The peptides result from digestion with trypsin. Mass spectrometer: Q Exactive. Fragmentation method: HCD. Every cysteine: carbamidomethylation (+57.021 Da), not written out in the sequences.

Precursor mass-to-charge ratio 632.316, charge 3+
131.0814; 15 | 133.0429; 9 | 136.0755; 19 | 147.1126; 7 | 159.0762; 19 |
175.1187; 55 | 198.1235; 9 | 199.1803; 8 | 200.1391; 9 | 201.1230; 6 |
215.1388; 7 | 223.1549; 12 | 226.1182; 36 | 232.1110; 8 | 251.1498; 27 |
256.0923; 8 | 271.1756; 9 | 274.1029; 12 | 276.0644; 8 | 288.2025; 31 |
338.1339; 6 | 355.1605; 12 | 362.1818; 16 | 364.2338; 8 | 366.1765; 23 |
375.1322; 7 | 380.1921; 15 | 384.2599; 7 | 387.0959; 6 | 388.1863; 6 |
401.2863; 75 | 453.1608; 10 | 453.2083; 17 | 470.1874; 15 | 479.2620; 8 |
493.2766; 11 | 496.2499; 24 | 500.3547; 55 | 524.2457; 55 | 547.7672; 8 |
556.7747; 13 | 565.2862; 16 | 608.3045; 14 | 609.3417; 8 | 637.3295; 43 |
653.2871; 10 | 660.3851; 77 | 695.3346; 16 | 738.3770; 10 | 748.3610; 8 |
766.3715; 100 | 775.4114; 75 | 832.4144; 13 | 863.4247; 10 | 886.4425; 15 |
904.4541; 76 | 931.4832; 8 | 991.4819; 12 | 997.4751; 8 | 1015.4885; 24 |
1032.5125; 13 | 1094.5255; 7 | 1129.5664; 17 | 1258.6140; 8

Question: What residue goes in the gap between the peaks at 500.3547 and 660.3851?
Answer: The difference is 160.0304, which corresponds to cysteine (C) with carbamidomethylation, residue mass 160.0306.

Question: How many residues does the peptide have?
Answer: 16 residues.

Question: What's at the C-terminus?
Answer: Arginine, i.e. R.

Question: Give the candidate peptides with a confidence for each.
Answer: ASDIHIEPQEDCVLIR
Confidence: 99%

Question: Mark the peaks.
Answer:
mz,ion
131.0814,a2
133.0429,imm C(cam)
159.0762,b2
175.1187,y1
198.1235,internal PQ-CO
223.1549,internal IH-CO
226.1182,internal PQ
251.1498,internal IH
256.0923,b3-H2O
271.1756,y2-NH3
274.1029,b3
276.0644,internal DC
288.2025,y2
355.1605,internal EPQ
362.1818,internal HIE-H2O
364.2338,internal IHI
366.1765,internal DIH
375.1322,internal DCV
380.1921,internal HIE
384.2599,y3-NH3
401.2863,y3
453.2083,internal SDIH
470.1874,internal PQED
479.2620,internal DIHI
493.2766,internal IHIE
496.2499,b9^2+
500.3547,y4
524.2457,b5
556.7747,y9-NH3^2+
565.2862,y9^2+
637.3295,b6
660.3851,y5
738.3770,a7
748.3610,b7-H2O
766.3715,b7
775.4114,y6
863.4247,b8
886.4425,y7-H2O
904.4541,y7
991.4819,b9
1015.4885,y8-NH3
1032.5125,y8
1129.5664,y9
1258.6140,y10